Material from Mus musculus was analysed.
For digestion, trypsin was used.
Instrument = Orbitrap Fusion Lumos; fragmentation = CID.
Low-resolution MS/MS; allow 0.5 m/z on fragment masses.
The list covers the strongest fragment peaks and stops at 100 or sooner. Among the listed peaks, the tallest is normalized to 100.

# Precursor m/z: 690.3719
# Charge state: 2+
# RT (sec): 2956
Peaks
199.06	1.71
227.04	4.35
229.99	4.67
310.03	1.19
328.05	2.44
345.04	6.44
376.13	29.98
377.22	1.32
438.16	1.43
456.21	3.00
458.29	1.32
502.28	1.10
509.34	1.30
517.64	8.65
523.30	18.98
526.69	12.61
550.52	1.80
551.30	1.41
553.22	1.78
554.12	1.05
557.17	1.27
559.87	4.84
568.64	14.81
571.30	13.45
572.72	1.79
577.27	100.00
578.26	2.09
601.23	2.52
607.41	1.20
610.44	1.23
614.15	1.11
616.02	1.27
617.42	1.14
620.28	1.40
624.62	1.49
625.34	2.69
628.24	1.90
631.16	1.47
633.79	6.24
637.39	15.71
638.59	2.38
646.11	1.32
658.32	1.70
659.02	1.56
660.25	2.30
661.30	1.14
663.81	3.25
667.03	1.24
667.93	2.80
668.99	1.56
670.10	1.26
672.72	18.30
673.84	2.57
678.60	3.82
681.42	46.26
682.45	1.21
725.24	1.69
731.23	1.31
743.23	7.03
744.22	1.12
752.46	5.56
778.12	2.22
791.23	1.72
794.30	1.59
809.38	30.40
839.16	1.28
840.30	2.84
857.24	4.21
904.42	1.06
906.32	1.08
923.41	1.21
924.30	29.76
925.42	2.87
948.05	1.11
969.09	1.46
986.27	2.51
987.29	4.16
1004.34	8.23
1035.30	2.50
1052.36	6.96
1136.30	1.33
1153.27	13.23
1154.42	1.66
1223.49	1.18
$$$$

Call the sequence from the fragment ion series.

Precursor m/z = 690.3719, charge = 2+, neutral mass = 1378.729 Da.

Series: y; read from: C-terminus; start: water plus a proton (19.018):
y1 376.13: +357.11 = K(+229.16)
y2 523.30: +147.17 = F
y3 637.39: +114.09 = N
y4 752.46: +115.07 = D
y5 809.38: +56.92 = G
y6 924.30: +114.92 = D
y7 1052.36: +128.06 = Q
y8 1153.27: +100.91 = T
From the last y ion up to MH+: 226.47 = possibly E + P, or L/I + L/I (order not shown)

b ions, from the N-terminus, starting at a proton (1.007):
b2 227.04: +226.03 = possibly E + P, or L/I + L/I (order not shown)
b3 328.05: +101.01 = T
b4 456.21: +128.16 = Q
b5 571.30: +115.09 = D
b7 743.23: +171.93 = possibly A + T, or D + G (order not shown)
b8 857.24: +114.01 = N
b9 1004.34: +147.10 = F
Subtracting water and the last b ion from MH+: 357.39 = K(+229.16)

From these steps alone: [226.03 Da]TQDGDNFK(+229.16).

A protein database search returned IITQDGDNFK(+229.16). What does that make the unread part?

226.03 Da is II, whose residues add up to 226.168.
Calculated mass 1378.730 Da; observed 1378.729 Da.

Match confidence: 99%
Matched peaks:
  227.04 b2
  328.05 b3
  376.13 y1
  377.22 y1 13C
  456.21 b4
  517.64 y7-H2O++
  523.30 y2
  526.69 y7++
  568.64 y8-H2O++ or y8-NH3++
  571.30 b5
  577.27 y8++
  633.79 y9++
  637.39 y3
  638.59 y3 13C
  681.42 precursor-H2O++
  743.23 b7
  744.22 b7 13C
  752.46 y4
  809.38 y5
  840.30 b8-NH3
  857.24 b8
  924.30 y6
  925.42 y6 13C
  986.27 b9-H2O
  987.29 b9-NH3
  1004.34 b9
  1035.30 y7-NH3
  1052.36 y7
  1153.27 y8
  1154.42 y8 13C